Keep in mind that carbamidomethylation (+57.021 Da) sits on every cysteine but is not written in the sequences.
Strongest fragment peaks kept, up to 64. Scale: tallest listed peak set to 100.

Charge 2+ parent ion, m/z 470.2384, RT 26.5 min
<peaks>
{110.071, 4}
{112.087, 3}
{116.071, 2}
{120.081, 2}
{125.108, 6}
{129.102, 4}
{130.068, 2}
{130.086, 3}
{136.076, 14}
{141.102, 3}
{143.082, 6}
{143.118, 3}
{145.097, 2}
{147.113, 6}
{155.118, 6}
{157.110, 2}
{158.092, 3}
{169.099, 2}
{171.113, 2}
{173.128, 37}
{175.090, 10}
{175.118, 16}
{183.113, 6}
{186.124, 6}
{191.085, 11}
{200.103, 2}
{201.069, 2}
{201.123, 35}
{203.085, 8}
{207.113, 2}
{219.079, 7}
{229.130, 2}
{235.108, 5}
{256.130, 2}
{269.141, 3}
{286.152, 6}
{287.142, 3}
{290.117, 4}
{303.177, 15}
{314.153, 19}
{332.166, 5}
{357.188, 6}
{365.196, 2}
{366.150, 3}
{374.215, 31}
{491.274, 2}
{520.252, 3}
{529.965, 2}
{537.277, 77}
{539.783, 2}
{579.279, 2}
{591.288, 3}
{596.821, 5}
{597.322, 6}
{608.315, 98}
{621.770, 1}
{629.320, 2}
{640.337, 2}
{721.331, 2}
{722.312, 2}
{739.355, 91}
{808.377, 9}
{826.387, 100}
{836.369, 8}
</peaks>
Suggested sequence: LSMAYAGAR (prob. 99%)
Modified residues: none; Elemental formula: C40H66N12O12S; Precursor mass error: -2.3 ppm; Intensity explained: 87%; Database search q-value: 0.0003; Peptide ends: one end was not made by the enzyme; Order not fixed by the main ion series: G7-A8
Annotated peaks:
y8 826.387
y6 608.315
y7 739.355
y5 537.277
a2 173.128
b2 201.123
y4 374.215
b3-18 314.153
y1 175.118
y3 303.177
immonium Y 136.076
int. SM-28 191.085
int. MA-28 175.090
y8-18 808.377
int. MA 203.085
int. SM 219.079
b2-18 183.113
y4-17 357.188
y3-17 286.152
int. AY 235.108
b3 332.166
int. SMA 290.117
y1-17 158.092
int. MAY 366.150
y6-17 591.288
y5^2+ 269.141
y5-17 520.252
immonium R-17 112.087
int. AY-28 207.113
y2-17 229.130
y1-18 157.110
int. SM-18 201.069
int. AGA 200.103

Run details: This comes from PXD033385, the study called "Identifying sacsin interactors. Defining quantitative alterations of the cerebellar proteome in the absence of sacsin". Species in the dataset: Homo sapiens and Mus musculus. Sample conditions: strain: C57BL/6; material: cerebellum; genotype: Sacs knockout; extract: whole tissue lysate (8 M urea); method: Orbitrap Exploris 480. Peptides were generated by digestion with trypsin. The peptide ions were fragmented by HCD.